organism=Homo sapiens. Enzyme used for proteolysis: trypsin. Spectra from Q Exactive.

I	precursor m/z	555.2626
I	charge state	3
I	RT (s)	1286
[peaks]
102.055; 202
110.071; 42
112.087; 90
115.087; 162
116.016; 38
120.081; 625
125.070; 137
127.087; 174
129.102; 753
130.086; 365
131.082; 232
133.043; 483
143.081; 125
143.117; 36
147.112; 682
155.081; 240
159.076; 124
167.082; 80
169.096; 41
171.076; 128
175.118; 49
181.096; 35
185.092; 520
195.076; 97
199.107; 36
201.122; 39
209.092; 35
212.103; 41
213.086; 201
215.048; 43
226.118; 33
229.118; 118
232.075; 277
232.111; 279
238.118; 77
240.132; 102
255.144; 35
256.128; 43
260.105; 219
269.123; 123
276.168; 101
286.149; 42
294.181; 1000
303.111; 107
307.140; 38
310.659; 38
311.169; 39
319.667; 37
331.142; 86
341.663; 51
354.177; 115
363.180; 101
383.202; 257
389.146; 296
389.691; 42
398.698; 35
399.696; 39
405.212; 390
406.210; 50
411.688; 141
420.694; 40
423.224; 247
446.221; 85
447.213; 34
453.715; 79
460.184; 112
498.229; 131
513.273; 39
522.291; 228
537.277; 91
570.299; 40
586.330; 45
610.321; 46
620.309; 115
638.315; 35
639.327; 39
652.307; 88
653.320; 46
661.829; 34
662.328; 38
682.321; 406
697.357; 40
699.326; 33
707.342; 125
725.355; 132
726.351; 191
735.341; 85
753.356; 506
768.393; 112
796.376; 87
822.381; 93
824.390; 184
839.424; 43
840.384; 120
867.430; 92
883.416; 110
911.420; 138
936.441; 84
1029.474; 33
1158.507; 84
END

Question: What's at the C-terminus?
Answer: Lysine, symbol K.

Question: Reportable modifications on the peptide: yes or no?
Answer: Yes, modified as follows: carbamidomethylation on C11.

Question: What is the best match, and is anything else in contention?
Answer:
1. DPERPGTSAAC[+57.0215]VEFK 99%

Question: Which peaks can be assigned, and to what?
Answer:
m/z 102.055: immonium E
m/z 112.087: immonium R-NH3
m/z 115.087: internal-AA-CO
m/z 120.081: immonium F
m/z 127.087: internal-PG-CO
m/z 129.102: y1-H2O
m/z 130.086: y1-NH3
m/z 131.082: internal-GT-CO
m/z 133.043: immonium C(cam)
m/z 143.081: internal-AA
m/z 147.112: y1
m/z 155.081: internal-PG
m/z 159.076: internal-GT
m/z 185.092: a2
m/z 195.076: b2-H2O
m/z 201.122: internal-VE-CO
m/z 213.086: b2
m/z 229.118: internal-VE
m/z 232.075: internal-AC[+57.0215]
m/z 232.111: internal-C[+57.0215]V-CO
m/z 238.118: internal-PGT-H2O
m/z 256.128: internal-PGT
m/z 260.105: internal-C[+57.0215]V
m/z 276.168: y2-H2O
m/z 286.149: internal-ER
m/z 294.181: y2
m/z 303.111: internal-AAC[+57.0215]
m/z 331.142: internal-AC[+57.0215]V
m/z 341.663: y5^2
m/z 383.202: internal-PER
m/z 389.146: internal-C[+57.0215]VE
m/z 405.212: y3-H2O
m/z 411.688: b8-H2O^2
m/z 420.694: b8^2
m/z 423.224: y3
m/z 447.213: b9-H2O^2
m/z 460.184: internal-AC[+57.0215]VE
m/z 498.229: b4
m/z 522.291: y4
m/z 537.277: internal-PERPG
m/z 652.307: b6
m/z 653.320: y12-NH3^2
m/z 661.829: y12^2
m/z 662.328: y12^2 M+1
m/z 682.321: y5
m/z 725.355: a7
m/z 726.351: y13^2
m/z 735.341: b7-H2O
m/z 753.356: b7
m/z 822.381: b8-H2O
m/z 824.390: y7
m/z 840.384: b8
m/z 911.420: b9

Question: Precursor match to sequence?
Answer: Calc. m/z 555.2630, error -0.7 ppm.

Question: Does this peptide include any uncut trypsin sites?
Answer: No missed cleavages.